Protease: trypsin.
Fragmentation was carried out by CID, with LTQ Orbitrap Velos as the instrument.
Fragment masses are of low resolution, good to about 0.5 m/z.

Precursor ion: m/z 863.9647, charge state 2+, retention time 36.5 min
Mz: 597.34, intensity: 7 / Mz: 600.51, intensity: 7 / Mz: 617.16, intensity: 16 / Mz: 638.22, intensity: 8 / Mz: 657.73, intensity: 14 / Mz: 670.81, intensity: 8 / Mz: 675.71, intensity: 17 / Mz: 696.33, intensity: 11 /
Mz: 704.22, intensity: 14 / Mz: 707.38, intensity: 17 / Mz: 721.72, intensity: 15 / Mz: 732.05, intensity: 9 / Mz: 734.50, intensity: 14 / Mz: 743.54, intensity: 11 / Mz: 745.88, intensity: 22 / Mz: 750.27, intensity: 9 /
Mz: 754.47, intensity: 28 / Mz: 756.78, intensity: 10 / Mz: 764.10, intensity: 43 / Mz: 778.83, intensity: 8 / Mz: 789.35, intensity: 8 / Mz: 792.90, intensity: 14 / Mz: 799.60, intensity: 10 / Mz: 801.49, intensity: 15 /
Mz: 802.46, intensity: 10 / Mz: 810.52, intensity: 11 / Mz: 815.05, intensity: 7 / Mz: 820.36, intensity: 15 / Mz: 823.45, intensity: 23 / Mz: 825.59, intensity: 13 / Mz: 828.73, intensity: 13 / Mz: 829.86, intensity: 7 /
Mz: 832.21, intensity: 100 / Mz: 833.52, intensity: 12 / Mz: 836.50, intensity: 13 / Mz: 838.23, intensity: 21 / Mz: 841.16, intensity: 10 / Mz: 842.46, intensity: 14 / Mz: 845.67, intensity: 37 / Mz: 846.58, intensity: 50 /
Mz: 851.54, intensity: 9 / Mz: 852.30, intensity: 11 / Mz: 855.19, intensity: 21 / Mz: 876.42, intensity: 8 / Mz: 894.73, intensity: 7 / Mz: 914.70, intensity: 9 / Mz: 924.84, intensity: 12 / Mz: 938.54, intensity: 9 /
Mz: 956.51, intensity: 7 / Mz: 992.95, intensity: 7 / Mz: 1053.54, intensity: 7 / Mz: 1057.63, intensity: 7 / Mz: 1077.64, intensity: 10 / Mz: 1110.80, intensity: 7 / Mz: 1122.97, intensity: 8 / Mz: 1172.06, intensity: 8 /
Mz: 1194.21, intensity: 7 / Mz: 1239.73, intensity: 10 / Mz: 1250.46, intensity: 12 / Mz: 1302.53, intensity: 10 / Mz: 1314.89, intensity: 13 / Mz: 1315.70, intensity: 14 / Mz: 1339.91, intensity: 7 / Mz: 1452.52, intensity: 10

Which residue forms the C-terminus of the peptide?
That is lysine (K).

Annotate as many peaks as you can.
600.51 -> y(5)-17, 754.47 -> y(6), 764.10 -> y(13)^2+, 789.35 -> b(7), 825.59 -> y(7), 855.19 -> p-18^2+, 938.54 -> y(8), 956.51 -> b(9)-17, 1053.54 -> y(9), 1110.80 -> b(10), 1314.89 -> y(11), 1339.91 -> b(12)

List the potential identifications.
TVIVNM(+15.99)DLAHQTLQK
Est. probability: 0.99

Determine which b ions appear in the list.
b7, b10 and b12.

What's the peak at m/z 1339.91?
m/z 1339.91 corresponds to b(12), i.e. the first 12 residues (TVIVNMDLAHQT), charge 1+.

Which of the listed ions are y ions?
y6, y7, y8, y9, y11 and y13.